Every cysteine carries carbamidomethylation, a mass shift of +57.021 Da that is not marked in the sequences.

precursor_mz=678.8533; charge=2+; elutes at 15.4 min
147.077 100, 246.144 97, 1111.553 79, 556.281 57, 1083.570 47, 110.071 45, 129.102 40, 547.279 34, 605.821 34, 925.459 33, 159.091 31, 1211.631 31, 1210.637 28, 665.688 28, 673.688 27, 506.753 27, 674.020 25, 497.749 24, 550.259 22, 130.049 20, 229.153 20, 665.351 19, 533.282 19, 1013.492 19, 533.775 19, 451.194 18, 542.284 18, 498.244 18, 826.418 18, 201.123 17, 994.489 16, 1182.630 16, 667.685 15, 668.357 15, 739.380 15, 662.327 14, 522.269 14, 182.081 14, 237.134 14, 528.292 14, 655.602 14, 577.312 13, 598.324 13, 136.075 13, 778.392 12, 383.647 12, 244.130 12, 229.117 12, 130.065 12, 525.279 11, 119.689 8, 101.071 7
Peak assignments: 147.077: y1 +Q | 246.144: y2 +V | 528.292: b4 | 739.380: b6 +PN | 925.459: b7 +W | 506.753: b8^2+ +S | 1111.553: b9 +V | 556.281: b9^2+ | 1210.637: b10 +V | 605.821: b10^2+ | 130.049: y1-NH3 | 229.117: y2-NH3 | 994.489: b8-H2O | 497.749: b8-H2O^2+ | 498.244: b8-NH3^2+ | 547.279: b9-H2O^2+ | 1083.570: a9 | 1182.630: a10 | 101.071: imm. Q | 159.091: imm. W | 1211.631: b10 isotope
Peptide: KRENPNWSVVQ
Confidence in the match: near certain, 99%
PTMs: none
Chemical formula: C59H93N19O18
Calculated mass: 1355.6946 Da
Precursor mass error: -1.9 ppm
Cleavages seen: 6 of 10
Observed mass: 1355.692 Da

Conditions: Sample: Homo sapiens. Recorded for this sample: material: sperm; extract: acid-extracted protamines, gel bands of protamine 1 and 2. Digest: chymotrypsin. The instrument in this experiment was Orbitrap Fusion Lumos.